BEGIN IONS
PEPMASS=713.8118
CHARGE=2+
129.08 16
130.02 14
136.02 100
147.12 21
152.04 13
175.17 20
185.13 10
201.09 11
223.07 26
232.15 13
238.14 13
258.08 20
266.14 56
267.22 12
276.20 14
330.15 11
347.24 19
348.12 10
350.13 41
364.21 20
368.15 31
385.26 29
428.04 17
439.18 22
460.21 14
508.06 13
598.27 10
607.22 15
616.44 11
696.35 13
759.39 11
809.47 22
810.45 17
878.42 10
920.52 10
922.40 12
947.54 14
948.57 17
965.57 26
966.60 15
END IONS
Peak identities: 266.14 = b3-H3PO4, 385.26 = y3, 965.57 = y9-H3PO4, 809.47 = y7, 364.21 = b3, 175.17 = y1, 966.60 = y9-H3PO4+i, 598.27 = y5, 878.42 = y8-H3PO4
Top candidate: S(+79.97)PVSS(+79.97)PNNVPLR (probable, 85%); or SPVS(+79.97)S(+79.97)PNNVPLR (outside chance, 10%)
PTMs: phosphorylation on S1 and phosphorylation on S5
Formula: C54H93N17O24P2
Explained intensity: 26%
From protein: Mineralocorticoid receptor (Nr3c2, Q8VII8)
Location: 283-294
Taxon: Mus musculus

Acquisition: This one is from Mus musculus. The spectra were recorded on Orbitrap Fusion Lumos. Fragments were measured at unit resolution, so match them within 0.5 m/z.